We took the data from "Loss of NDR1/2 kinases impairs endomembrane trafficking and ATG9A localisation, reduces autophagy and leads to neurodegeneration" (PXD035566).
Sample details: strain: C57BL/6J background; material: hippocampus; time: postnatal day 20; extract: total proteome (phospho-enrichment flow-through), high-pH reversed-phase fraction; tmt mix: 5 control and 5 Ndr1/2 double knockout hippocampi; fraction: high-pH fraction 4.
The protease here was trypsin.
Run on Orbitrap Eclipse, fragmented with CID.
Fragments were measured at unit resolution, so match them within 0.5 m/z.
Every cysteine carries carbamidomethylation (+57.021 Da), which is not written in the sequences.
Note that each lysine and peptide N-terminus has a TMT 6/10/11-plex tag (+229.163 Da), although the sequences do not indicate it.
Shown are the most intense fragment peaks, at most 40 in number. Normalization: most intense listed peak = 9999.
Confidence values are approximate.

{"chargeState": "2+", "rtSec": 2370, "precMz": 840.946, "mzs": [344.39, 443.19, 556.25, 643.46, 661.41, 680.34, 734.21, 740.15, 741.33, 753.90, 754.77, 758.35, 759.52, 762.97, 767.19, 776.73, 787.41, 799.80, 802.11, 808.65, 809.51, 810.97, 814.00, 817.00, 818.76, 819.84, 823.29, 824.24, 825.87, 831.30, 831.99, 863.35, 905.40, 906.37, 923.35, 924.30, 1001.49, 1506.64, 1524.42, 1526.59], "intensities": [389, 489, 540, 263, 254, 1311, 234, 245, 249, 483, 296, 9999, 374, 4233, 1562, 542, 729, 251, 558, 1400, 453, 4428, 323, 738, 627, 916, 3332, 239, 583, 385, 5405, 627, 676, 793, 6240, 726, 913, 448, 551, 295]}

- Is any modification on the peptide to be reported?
  No, there is none to report.

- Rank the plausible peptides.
  1. NVLSDSRPASYSR | 99%

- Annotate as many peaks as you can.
  443.19 is b2+ | 556.25 is b3+ | 643.46 is b4+ | 680.34 is y6+ | 741.33 is b5-NH3+ | 753.90 is b12++ | 758.35 is b5+ | 759.52 is b5+ iso1 | 831.99 is precursor-H2O++ | 905.40 is y8-H2O+ | 906.37 is y8-NH3+ | 923.35 is y8+ | 924.30 is y8+ iso1 | 1001.49 is b7+ | 1506.64 is b12+

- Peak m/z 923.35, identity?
  What appears at m/z 923.35 is y8+, namely the last 8 residues (SRPASYSR), charge 1+.

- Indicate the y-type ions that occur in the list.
  y6 and y8.

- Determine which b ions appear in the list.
  b2, b3, b4, b5, b7 and b12.